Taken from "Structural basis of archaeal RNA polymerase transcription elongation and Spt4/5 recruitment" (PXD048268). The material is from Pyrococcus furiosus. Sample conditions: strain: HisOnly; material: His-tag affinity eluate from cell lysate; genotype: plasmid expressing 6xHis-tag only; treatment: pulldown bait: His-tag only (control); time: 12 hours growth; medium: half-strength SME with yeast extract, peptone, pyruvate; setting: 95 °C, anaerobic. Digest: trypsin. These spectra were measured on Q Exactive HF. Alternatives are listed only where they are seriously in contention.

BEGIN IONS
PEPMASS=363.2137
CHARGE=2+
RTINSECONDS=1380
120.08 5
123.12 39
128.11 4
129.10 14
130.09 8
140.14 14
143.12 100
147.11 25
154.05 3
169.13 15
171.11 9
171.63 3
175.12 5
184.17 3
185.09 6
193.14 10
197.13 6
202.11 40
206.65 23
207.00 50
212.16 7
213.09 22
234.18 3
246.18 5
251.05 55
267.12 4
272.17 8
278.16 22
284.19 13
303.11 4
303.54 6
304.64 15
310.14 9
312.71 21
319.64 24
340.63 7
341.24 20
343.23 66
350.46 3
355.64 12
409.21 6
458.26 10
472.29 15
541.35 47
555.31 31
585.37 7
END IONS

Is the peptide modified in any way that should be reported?
None.

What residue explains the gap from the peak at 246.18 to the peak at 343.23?
Taking the difference yields 97.05, in agreement with proline (P), residue mass 97.05.

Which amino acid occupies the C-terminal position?
K (lysine).

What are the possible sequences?
GLPDPVK
Match probability: 98%

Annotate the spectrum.
| m/z | ion |
|---|---|
| 147.11 | y1+ |
| 246.18 | y2+ |
| 343.23 | y3+ |
| 458.26 | y4+ |
| 555.31 | y5+ |
| 278.16 | y5++ |
| 171.11 | b2+ |
| 129.10 | y1-H2O+ |
| 130.09 | y1-NH3+ |
| 143.12 | a2+ |
| 310.14 | int PDP |
| 409.21 | int PDPV |

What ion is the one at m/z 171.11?
It is b2+ at m/z 171.11: the first 2 residues (GL), charge 1+.